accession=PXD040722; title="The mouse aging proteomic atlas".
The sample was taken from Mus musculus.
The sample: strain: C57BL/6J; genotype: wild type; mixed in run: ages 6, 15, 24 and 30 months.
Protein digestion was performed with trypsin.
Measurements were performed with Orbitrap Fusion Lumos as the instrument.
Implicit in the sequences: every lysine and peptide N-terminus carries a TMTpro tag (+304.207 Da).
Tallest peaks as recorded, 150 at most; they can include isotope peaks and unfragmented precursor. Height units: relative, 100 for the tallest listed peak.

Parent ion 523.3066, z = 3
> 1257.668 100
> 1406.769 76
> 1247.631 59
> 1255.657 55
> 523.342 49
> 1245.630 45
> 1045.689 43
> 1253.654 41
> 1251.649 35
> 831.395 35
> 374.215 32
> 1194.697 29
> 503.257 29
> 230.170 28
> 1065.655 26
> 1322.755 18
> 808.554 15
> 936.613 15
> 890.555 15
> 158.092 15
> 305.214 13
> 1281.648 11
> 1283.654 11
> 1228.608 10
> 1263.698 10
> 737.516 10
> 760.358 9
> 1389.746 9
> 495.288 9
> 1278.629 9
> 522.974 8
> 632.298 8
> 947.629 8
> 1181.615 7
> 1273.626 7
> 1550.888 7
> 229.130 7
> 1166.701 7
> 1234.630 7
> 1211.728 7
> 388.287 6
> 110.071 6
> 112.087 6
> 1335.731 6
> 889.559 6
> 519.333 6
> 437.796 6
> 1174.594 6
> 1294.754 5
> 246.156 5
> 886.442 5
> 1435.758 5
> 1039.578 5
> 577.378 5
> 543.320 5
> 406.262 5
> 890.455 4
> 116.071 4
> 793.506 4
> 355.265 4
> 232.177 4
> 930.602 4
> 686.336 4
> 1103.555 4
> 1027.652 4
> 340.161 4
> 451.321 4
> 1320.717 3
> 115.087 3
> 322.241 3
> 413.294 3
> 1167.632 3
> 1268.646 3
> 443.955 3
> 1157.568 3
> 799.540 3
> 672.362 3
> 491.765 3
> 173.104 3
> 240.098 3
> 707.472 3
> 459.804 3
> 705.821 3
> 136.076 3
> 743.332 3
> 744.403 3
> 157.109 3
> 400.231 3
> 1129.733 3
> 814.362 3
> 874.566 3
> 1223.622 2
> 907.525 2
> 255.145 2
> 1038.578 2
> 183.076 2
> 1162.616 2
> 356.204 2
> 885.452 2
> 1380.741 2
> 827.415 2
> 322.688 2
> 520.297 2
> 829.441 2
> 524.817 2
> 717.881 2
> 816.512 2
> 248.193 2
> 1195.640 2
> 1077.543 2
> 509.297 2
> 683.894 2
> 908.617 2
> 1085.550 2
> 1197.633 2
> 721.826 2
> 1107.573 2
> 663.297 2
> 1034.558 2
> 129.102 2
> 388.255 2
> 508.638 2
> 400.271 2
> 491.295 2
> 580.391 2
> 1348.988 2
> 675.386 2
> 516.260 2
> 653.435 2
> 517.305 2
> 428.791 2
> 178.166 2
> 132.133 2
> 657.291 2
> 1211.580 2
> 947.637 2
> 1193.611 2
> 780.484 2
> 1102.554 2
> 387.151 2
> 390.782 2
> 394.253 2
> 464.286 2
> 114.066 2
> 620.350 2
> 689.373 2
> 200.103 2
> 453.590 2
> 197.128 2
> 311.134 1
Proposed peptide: KAQEEQAR, very high, 99%
Mods: only the fixed ones
Molecular formula: C54[13C]14H116N16[15N]4O21
Error: +0.3 ppm
Intensity explained: 24%
Cleavages seen: 6 of 7
Protein match: DDRGK domain-containing protein 1 (Ddrgk1, Q80WW9)
Taxon: Mus musculus
Precursor neutral mass: 1566.898 Da
Peak labels: 112.087 imm(R-NH3), 132.133 tag reporter, 157.109 y1-H2O, 158.092 y1-NH3, 229.130 y2-NH3, 246.156 y2, 305.214 intact tag, 356.204 y3-H2O, 374.215 y3, 387.151 internal-QEE, 459.804 b3-H2O++, 503.257 y4, 517.305 prec-H2O+++, 632.298 y5, 737.516 b1, 743.332 y6-NH3, 760.358 y6, 808.554 b2, 814.362 y7-NH3, 831.395 y7, 908.617 a3, 936.613 b3, 1065.655 b4, 1166.701 a5, 1194.697 b5, 1294.754 a6, 1322.755 b6